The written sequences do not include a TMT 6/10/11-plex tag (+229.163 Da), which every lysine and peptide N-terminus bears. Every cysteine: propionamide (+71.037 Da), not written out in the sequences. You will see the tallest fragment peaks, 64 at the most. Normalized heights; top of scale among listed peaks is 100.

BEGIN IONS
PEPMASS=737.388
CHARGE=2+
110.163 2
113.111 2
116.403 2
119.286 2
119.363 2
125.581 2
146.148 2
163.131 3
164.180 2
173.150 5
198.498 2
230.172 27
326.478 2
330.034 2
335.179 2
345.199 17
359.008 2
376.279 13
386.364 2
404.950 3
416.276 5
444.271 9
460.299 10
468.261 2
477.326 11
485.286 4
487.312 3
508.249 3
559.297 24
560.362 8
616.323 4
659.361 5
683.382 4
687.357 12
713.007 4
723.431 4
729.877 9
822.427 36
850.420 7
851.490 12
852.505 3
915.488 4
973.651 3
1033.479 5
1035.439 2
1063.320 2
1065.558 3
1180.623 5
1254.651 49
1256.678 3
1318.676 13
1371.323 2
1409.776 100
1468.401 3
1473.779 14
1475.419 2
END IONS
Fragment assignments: 376.28 -> y1 +K; 477.33 -> y2 +T; 915.49 -> y6; 345.20 -> b1 +D; 444.27 -> b2 +V; 559.30 -> b3 +D; 616.32 -> b4 +G; 687.36 -> b5 +A; 850.42 -> b6 +Y; 460.30 -> y2-17; 560.36 -> y3-64; 723.43 -> y4-64; 851.49 -> y6-64; 416.28 -> a2; 659.36 -> a5; 822.43 -> a6; 1473.78 -> precursor; 230.17 -> whole tag
Suggested sequence: DVDGAYM[+15.9949]TK (prob. 0.99)
Monoisotopic mass: 1472.7587 Da; Protein: Keratin, type II cytoskeletal 1 (KRT1, P04264); Location: 290-298; Species: Homo sapiens; Observed mass: 1472.761 Da; Residues whose order the peaks leave open: none

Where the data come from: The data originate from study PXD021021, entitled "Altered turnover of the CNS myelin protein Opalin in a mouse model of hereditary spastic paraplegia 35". Derived from Mus musculus. Proteins were subjected to digestion with trypsin. The spectra were recorded on LTQ Orbitrap Velos. The software merged each recognised isotope cluster into one peak at charge 1.